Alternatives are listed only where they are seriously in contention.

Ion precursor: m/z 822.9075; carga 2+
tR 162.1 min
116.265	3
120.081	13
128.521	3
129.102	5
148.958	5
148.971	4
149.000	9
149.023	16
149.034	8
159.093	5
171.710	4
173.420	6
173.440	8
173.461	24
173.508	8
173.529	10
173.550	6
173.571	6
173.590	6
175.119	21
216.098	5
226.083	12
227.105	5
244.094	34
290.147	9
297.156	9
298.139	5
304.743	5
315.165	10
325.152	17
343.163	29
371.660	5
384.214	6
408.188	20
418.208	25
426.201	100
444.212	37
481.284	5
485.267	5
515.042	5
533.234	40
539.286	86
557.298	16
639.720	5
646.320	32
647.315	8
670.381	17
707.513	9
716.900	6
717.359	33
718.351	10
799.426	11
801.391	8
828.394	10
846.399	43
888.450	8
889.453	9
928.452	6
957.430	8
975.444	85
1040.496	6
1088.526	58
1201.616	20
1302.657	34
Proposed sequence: [+27.9949]-NTVTLLEEALDQDR
Certainty: 90%
Modified residues: formylation on the N-terminus; Formula: C68H113N19O28; Bonds covered: 12 of 13; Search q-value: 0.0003; Species: Homo sapiens; Observed mass: 1643.800 Da
Peak labels: 175.119 = y1, 216.098 = a2, 226.083 = b2-H2O, 244.094 = b2, 290.147 = y2, 315.165 = a3, 325.152 = b3-H2O, 343.163 = b3, 418.208 = y3, 426.201 = b4-H2O, 444.212 = b4, 533.234 = y4, 539.286 = b5-H2O, 557.298 = b5, 646.320 = y5, 670.381 = b6, 717.359 = y6, 799.426 = b7, 828.394 = y7-H2O, 846.399 = y7, 957.430 = y8-H2O, 975.444 = y8, 1088.526 = y9, 1201.616 = y10, 1302.657 = y11

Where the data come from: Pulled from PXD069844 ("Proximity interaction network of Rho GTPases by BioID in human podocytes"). Taxonomy: Homo sapiens. Sample conditions: material: immortalized podocytes, streptavidin pulldown; treatment: BioID bait Rac1; genotype: nucleotide-free mutant. Proteolysis was carried out with trypsin. Mass spectrometer used: Orbitrap Fusion.